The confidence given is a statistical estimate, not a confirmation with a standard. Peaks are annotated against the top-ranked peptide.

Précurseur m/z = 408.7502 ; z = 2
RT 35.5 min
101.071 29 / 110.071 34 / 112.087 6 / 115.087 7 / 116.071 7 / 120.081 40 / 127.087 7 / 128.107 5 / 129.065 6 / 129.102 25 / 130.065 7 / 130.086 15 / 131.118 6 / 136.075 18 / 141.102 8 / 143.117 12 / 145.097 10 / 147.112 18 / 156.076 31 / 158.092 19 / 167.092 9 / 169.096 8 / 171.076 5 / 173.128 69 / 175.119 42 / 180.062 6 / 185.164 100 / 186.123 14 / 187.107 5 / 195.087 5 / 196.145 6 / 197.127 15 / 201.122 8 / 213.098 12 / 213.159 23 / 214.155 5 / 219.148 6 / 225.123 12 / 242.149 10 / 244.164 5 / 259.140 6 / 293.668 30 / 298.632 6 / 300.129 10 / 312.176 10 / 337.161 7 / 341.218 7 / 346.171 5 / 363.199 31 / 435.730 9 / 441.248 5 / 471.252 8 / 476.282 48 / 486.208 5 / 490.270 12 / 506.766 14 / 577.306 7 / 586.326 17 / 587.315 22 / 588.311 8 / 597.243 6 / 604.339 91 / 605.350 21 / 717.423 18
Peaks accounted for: a2 185.16 | y5 604.34 | internal LS-CO 173.13 | y4 476.28 | y1 175.12 | y3 363.20 | y5-H2O 2+ 293.67 | immonium Q 101.07 | b2 213.16 | y5-NH3 587.32 | y1-NH3 158.09 | y6 717.42 | y5-H2O 586.33 | internal LQ 242.15 | internal LS 201.12 | b3 341.22 | y2-NH3 259.14 | immonium R-NH3 112.09 | internal LQ-CO 214.16 | y3-NH3 346.17
Rank 1: VLQLSTR
Posterior probability: 98%
Alternative assignments: none close
Calculated mass: 815.4865 Da | Precursor mass error: -0.8 ppm | Share of listed intensity explained: 54% | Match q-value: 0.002 | Protein: Aminopeptidase (DASC09_027050, A0AAV5QK75) | Residues: 808-814 | Observed mass: 815.486 Da

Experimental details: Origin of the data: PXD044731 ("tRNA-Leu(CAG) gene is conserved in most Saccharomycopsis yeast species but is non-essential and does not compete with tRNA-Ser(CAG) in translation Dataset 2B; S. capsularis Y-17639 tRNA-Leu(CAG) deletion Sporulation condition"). The sample was obtained from Saccharomycopsis capsularis. Sample details: strain: NRRL Y-17639; genotype: tRNA-Leu(CAG) deletion; material: cells; treatment: sporulation condition; medium: YM agar; time: 24 days at 25 °C. Cleaved with trypsin. Mass spectrometer Q Exactive, fragmentation HCD.